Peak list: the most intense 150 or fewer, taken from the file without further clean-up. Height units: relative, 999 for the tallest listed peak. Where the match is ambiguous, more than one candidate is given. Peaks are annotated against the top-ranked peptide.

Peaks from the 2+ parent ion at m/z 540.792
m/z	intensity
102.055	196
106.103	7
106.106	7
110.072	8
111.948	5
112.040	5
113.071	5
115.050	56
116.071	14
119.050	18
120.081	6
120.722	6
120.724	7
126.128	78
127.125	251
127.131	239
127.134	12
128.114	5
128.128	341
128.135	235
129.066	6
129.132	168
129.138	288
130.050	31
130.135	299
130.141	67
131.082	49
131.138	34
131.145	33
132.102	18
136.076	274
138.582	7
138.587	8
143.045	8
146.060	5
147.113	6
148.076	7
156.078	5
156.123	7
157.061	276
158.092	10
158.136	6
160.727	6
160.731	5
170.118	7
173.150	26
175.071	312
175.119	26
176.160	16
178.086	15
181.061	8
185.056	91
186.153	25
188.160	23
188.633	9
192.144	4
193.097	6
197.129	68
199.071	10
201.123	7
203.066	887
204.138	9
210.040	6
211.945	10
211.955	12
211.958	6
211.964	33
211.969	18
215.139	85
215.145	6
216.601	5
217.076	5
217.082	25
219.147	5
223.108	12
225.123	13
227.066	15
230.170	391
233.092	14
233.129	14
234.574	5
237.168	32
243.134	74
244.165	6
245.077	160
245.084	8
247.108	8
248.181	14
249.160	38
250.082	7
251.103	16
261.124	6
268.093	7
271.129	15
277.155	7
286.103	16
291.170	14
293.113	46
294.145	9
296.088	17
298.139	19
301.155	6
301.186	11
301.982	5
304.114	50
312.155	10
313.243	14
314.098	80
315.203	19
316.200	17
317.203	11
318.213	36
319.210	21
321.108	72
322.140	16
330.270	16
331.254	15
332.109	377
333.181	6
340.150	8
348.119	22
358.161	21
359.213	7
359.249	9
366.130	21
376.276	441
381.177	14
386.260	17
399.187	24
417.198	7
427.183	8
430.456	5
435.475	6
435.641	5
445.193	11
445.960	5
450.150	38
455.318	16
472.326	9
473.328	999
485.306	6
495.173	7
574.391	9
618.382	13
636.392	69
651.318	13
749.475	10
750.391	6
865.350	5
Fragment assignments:
y2	473.328
b2	203.066
y1	376.276
whole tag	230.170
b3	332.109
reporter	128.128
a2	175.071
reporter	130.135
reporter	129.138
Imm-Y	136.076
reporter	127.125
reporter	127.131
reporter	128.135
Imm-E	102.055
reporter	129.132
int(DE)	245.077
b2-H2O	185.056
int(EL-CO)	215.139
b3-H2O	314.098
reporter	126.128
int(EL)	243.134
y3	636.392
reporter	130.141
a3	304.114
int(LY-CO)	249.160
reporter	131.138
reporter	131.145
int(DE-CO)	217.082
int(DEL)	358.161
y2-H2O	455.318
int(DE-H2O)	227.066
int(YP-CO)	233.129
int(EL-H2O)	225.123
y3-H2O	618.382
reporter	127.134
b4	445.193
y4	749.475
y1-NH3	359.249
b4-H2O	427.183
int(DEL-H2O)	340.150
a4	417.198
int(LY)	277.155
int(YP)	261.124
Match: SDELYPK[+229.1629] (very likely, 95%)
Mods: a TMT 6/10/11-plex tag on K7 | Elemental formula: C46[13C]4H78N9[15N]O16 | Matched intensity: 80%

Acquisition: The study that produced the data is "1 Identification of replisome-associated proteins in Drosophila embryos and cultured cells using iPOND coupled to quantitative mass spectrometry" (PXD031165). This sample is of Drosophila melanogaster origin. The sample: material: whole embryos; time: 3-5 h after egg laying (post-MZT); extract: iPOND streptavidin pull-down of EdU-labelled nascent chromatin; multiplexed conditions: EdU pulse and thymidine chase replicates. Proteins were proteolysed with trypsin. Acquired with HCD fragmentation.